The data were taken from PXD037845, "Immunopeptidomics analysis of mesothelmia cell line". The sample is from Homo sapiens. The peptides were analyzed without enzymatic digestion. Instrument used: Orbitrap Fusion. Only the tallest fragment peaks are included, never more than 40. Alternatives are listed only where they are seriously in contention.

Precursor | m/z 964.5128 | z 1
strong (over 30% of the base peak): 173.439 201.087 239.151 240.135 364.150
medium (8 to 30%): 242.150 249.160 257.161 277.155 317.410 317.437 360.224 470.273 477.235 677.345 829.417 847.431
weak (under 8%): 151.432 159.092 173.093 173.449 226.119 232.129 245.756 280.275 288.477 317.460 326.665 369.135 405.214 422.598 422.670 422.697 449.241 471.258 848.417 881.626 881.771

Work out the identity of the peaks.
173.09  a2
201.09  b2
232.13  y2
242.15  int(IQ)
249.16  int(YI-CO)
257.16  int(QK)
277.16  int(YI)
360.22  y3
364.15  b3
405.21  int(YIQ)
449.24  a4
470.27  y4-H2O
471.26  y4-NH3
477.24  b4
829.42  b7-H2O
847.43  b7

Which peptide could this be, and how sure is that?
1) AEYIQKNV 99%

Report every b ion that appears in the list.
b2, b3, b4 and b7.